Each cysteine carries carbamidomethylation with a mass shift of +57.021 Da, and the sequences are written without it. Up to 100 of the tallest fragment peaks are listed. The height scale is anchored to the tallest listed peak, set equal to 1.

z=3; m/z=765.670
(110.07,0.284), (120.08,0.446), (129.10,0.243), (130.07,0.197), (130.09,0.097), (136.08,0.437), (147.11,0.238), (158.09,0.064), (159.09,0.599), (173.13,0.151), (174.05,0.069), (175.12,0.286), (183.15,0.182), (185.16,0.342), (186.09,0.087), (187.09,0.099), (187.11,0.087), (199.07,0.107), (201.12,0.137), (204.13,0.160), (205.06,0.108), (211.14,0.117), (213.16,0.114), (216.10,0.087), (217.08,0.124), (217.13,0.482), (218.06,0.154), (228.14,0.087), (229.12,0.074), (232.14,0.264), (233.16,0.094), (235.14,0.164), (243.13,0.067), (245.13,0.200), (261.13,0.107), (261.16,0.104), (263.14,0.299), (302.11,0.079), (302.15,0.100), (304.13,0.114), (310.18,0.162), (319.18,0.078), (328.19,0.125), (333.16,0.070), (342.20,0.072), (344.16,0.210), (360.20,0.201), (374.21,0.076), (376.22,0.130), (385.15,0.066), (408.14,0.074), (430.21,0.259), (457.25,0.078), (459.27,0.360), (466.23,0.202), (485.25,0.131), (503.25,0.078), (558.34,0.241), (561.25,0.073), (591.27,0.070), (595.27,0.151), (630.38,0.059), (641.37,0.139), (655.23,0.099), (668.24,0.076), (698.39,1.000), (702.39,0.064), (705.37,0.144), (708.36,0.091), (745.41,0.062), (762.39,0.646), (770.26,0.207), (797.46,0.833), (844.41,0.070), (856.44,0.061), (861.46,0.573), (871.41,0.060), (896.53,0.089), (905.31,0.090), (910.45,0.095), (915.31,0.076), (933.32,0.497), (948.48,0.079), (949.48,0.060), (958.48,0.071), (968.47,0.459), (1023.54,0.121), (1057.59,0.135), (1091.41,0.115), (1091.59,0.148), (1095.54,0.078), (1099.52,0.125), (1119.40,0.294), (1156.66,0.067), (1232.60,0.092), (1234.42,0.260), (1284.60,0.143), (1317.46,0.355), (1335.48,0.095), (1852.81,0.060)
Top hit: GSEDHEDYWDTVVGM[Oxidation]VVQGR, confident, 99%
Modifications: oxidation on M15 | Formula: C97H143N27O36S | Cleavages seen: 14 of 19 | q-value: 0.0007 | Neutral mass: 2293.988 Da | Residues the ladder does not order: G1-E6
Fragment matches: 175.12 = y1, 232.14 = y2, 360.20 = y3, 459.27 = y4, 558.34 = y5, 705.37 = y6, 762.39 = y7, 861.46 = y8, 655.23 = b6, 770.26 = b7, 933.32 = b8, 1119.40 = b9, 1234.42 = b10, 1335.48 = b11, 668.24 = b11 2+, 158.09 = y1-NH3, 641.37 = y6-CH4SO, 698.39 = y7-CH4SO, 797.46 = y8-CH4SO, 896.53 = y9-CH4SO, 915.31 = b8-H2O, 1317.46 = b11-H2O, 1091.41 = a9, 304.13 = internal-VGM[Oxidation], 110.07 = imm(H), 136.08 = imm(Y), 159.09 = imm(W)

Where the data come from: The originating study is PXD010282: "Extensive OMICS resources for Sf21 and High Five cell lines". The study covers Spodoptera frugiperda and Trichoplusia ni. The sample: strain: Sf21; material: cells; extract: tryptic peptides, high pH reversed-phase prefractionated; method: MaxQuant Andromeda peak list, HCD FTMS. The digest was prepared with trypsin. Processing: isotope clusters collapsed and converted to charge 1; other peaks left as measured.